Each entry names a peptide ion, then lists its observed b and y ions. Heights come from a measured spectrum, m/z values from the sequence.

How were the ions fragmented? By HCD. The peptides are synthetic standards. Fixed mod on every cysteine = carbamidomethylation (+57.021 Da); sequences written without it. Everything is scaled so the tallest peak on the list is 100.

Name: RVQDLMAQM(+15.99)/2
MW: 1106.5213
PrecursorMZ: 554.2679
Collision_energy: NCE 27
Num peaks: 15
166.05 89 y1
250.13 1 b4^2
256.18 3 b2
294.11 21 y2
306.68 4 b5^2
365.15 21 y3
372.20 5 b6^2
384.24 8 b3
407.72 8 b7^2
496.19 9 y4
499.26 16 b4
612.35 43 b5
743.39 100 b6
814.42 79 b7
942.48 90 b8

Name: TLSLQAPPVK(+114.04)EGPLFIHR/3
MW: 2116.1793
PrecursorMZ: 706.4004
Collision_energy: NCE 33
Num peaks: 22
175.12 7 y1
215.14 13 b2
302.17 7 b3
312.18 4 y2
425.26 3 y3
572.33 5 y4
605.84 3 y9^2
614.35 2 b6
703.90 12 y11^2
752.43 100 y12^2
782.47 7 y6
787.94 7 y13^2
839.49 15 y7
851.97 1 y14^2
908.52 2 y15^2
952.03 3 y16^2
968.53 12 y8
1210.67 7 y9
1309.74 2 y10
1406.79 10 y11
1503.84 8 y12
1574.88 1 y13

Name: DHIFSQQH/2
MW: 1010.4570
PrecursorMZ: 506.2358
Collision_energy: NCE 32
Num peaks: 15
156.08 35 y1
253.09 100 b2
257.13 3 b4^2
284.14 5 y2
366.18 31 b3
380.19 4 y6^2
412.19 2 y3
448.72 6 y7^2
499.23 12 y4
513.25 6 b4
600.28 5 b5
646.29 31 y5
728.34 3 b6
759.38 21 y6
856.39 3 b7

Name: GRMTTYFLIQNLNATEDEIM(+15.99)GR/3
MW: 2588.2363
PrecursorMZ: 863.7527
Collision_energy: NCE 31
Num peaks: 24
175.12 22 y1
232.14 20 y2
379.18 13 y3
429.20 17 b7^2
485.74 23 b8^2
492.26 11 y4
621.30 17 y5
663.34 13 b11^2
710.33 32 b6
719.88 26 b12^2
736.33 29 y6
812.42 11 b14^2
857.40 68 b7
865.37 24 y7
966.42 53 y8
970.48 100 b8
1037.46 33 y9
1072.52 7 y18^2
1083.57 60 b9
1151.50 53 y10
1211.62 21 b10
1264.58 18 y11
1325.67 26 b11
1378.63 20 y12

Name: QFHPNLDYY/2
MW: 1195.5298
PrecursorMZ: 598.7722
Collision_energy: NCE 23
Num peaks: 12
182.08 92 y1
345.14 51 y2
413.19 15 b3
426.70 29 b7^2
460.17 3 y3
508.24 23 b8^2
624.29 4 b5
737.37 13 b6
784.35 6 y6
852.40 100 b7
921.41 1 y7
1015.46 86 b8